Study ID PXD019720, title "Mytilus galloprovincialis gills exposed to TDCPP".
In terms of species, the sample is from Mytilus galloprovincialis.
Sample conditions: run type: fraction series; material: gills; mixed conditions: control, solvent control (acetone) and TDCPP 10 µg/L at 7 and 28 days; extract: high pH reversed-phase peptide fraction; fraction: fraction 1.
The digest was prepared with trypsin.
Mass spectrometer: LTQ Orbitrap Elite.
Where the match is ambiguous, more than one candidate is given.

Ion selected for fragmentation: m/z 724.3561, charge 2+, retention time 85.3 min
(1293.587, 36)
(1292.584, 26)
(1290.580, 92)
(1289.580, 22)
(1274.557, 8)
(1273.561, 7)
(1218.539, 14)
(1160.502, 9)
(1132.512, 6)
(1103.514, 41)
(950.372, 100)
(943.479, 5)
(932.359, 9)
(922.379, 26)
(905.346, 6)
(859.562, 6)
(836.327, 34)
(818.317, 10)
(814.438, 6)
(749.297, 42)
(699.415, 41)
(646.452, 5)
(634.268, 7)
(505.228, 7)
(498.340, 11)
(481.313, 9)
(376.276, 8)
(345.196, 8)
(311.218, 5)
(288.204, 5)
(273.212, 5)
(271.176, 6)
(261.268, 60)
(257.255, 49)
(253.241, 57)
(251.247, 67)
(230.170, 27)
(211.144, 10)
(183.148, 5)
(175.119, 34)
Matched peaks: y1+ 175.12 | y2+ 288.20 | y4+ 498.34 | y6+ 699.42 | y7+ 814.44 | y8+ 943.48 | y9+ 1103.51 | b1+ 345.20 | b2+ 505.23 | b3+ 634.27 | b4+ 749.30 | b5+ 836.33 | b6+ 950.37 | b8+ 1160.50 | y2-NH3+ 271.18 | y4-NH3+ 481.31 | b5-H2O+ 818.32 | b6-H2O+ 932.36 | a6+ 922.38 | a8+ 1132.51 | internal PL-CO 183.15 | internal PL 211.14 | intact tag 230.17
Possible sequences:
1) [TMT6plex]-DC[Carbamidomethyl]EDSNPLIR (prob. 99%)
Molecular formula: C56[13C]4H99N16[15N]O22S
Calculated mass: 1446.6976 Da
Intensity explained: 49%
Bonds covered: 8 of 9
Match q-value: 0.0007
Organism: Mytilus galloprovincialis
Measured neutral mass: 1446.698 Da
Order taken from the database: P7-L8